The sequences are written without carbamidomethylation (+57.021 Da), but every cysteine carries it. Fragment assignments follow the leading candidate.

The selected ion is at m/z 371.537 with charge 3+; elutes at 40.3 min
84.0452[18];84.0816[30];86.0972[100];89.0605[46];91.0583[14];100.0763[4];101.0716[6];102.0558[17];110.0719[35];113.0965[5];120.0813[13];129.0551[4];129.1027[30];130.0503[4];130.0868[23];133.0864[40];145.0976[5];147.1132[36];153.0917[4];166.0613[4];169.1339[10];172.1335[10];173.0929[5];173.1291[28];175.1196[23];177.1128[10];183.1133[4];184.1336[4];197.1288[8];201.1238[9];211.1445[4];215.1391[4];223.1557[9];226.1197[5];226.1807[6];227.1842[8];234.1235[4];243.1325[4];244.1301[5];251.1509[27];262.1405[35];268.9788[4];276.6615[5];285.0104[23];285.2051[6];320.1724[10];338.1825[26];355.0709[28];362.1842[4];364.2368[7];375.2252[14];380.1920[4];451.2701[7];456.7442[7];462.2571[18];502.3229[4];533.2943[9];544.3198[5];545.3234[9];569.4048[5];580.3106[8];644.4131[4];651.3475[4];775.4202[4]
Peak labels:
  84.0452 immonium E-H2O
  84.0816 immonium K-NH3
  86.0972 immonium L/I
  102.0558 immonium E
  110.0719 immonium H
  129.1027 y1-H2O
  130.0868 y1-NH3
  147.1132 y1
  173.1291 a2
  183.1133 b2-H2O
  201.1238 b2
  215.1391 LE-CO internal
  223.1557 LH-CO internal
  243.1325 LE internal
  244.1301 y2-H2O
  251.1509 LH internal
  262.1405 y2
  320.1724 b3-H2O
  338.1825 b3
  362.1842 HLE-H2O internal
  364.2368 LHL internal
  375.2252 y3
  380.1920 HLE internal
  451.2701 b4
  456.7442 y8++
  462.2571 y4
  533.2943 y5
  580.3106 b5
  651.3475 b6
  775.4202 y7
Candidates, best first:
* SLHLEASLDK (confidence 0.99)
Mods: none
Chemical formula: C48H81N13O17
Calculated monoisotopic mass: 1111.5873 Da
Bonds covered: 8 of 9
Source protein: Beta-arrestin-2 (ARRB2, P32121)
Position in protein: 197-206

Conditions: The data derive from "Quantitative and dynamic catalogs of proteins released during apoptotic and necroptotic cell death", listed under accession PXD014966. The sample was prepared from Homo sapiens. The digestion used trypsin. Fragmentation = HCD.